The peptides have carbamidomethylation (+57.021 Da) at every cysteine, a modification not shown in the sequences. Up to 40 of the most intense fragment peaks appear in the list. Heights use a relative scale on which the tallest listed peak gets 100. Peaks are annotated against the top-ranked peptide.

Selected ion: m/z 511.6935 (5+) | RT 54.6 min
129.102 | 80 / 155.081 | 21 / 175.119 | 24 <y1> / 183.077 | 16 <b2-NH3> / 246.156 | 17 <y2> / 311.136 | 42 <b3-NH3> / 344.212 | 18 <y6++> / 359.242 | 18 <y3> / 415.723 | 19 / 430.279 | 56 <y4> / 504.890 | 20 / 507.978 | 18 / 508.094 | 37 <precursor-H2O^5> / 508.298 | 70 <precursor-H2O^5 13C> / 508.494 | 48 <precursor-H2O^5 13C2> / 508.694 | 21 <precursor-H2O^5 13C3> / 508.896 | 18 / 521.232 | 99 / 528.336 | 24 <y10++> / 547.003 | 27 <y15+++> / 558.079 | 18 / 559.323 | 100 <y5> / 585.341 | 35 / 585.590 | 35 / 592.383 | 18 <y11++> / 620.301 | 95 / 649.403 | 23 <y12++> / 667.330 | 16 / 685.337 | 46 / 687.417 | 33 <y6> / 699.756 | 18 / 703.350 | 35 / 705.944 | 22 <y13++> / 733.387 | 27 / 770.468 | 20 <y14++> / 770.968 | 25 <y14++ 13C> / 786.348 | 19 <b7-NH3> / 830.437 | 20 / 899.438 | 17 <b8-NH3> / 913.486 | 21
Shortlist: {"QAQMSKELVELNKALALKEALAR": 0.99}
Modifications: none
Elemental formula: C111H196N32O34S
Theoretical neutral mass: 2553.4312 Da
Matched intensity: 52%
Bonds covered: 12 of 22
Organism: Homo sapiens
Measured neutral mass: 2553.431 Da
Residues whose order the peaks leave open: Q1-L8, A14-L17

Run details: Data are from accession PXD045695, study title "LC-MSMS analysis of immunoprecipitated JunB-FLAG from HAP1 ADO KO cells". The material is from Homo sapiens. The protease here was trypsin. Precursors were fragmented using HCD; instrument: Orbitrap Eclipse.